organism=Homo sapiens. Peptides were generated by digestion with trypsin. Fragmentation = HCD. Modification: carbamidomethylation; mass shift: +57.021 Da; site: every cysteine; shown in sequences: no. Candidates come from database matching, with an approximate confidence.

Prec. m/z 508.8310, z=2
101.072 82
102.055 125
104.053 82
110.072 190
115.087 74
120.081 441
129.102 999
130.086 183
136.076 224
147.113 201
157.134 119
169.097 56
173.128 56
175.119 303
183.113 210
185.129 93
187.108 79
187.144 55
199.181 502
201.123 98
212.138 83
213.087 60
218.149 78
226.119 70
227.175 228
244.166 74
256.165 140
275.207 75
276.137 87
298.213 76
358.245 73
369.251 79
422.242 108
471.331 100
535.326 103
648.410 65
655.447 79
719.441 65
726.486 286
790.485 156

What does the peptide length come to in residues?
Peptide length = 9 residues.

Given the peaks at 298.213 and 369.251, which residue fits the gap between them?
Delta = 71.038; match: alanine (A) (residue mass 71.037).

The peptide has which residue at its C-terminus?
The residue is lysine (K).

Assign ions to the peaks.
147.113 y1, 275.207 y2, 422.242 y3, 535.326 y4, 648.410 y5, 719.441 y6, 790.485 y7, 227.175 b2, 298.213 b3, 369.251 b4, 129.102 y1-H2O, 130.086 y1-NH3, 358.245 y3-CH4SO, 471.331 y4-CH4SO, 655.447 y6-CH4SO, 726.486 y7-CH4SO, 199.181 a2, 256.165 LAA internal, 104.053 immonium M

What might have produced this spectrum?
* ILAAIIM[Oxidation]KK, almost certain